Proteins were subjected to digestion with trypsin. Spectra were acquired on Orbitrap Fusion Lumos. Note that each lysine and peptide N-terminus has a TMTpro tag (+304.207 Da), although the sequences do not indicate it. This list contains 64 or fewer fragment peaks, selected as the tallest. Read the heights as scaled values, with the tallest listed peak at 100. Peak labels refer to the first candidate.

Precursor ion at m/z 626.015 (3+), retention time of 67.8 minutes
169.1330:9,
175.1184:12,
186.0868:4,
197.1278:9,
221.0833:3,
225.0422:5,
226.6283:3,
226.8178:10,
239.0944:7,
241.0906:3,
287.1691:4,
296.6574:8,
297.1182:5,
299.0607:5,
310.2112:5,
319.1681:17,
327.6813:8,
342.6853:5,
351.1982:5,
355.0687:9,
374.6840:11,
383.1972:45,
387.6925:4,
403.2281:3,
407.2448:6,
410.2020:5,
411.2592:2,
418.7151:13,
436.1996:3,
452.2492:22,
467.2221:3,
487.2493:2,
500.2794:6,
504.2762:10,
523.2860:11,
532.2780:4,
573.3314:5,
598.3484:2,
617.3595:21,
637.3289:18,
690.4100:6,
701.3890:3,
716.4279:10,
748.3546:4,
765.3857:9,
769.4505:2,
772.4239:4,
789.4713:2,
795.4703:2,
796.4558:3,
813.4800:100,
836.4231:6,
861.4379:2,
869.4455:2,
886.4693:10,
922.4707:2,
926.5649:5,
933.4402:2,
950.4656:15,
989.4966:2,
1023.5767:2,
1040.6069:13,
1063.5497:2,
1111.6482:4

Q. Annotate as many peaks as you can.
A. y(1) = 175.1184, y(3) = 403.2281, y(4) = 504.2762, y(5) = 617.3595, y(6) = 716.4279, y(7) = 813.4800, y(7)(2+) = 407.2448, y(8) = 926.5649, y(9) = 1040.6069, y(10) = 1111.6482, b(1) = 452.2492, b(2) = 523.2860, b(3) = 637.3289, b(4) = 765.3857, b(5) = 836.4231, b(6) = 950.4656, b(7) = 1063.5497, y(4)-NH3 = 487.2493, y(7)-H2O = 795.4703, y(7)-NH3 = 796.4558, y(9)-NH3 = 1023.5767, b(3)-CH4SO = 573.3314, b(4)-CH4SO = 701.3890, b(4)-NH3 = 748.3546, b(5)-CH4SO = 772.4239, b(6)-CH4SO = 886.4693, b(6)-NH3 = 933.4402, a(6) = 922.4707, int PV-CO = 169.1330, int AN = 186.0868, int PV = 197.1278, int IPV = 310.2112, int PVIT = 411.2592

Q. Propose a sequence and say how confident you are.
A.
1. M[+15.9949]ANQANIPVITLDR 99%
Looks chimeric with: SLANVVQLSNGESVR (3+, m/z 626.35): b(4) = 690.4100, b(5) = 789.4713, y(8) = 861.4379, y(9) = 989.4966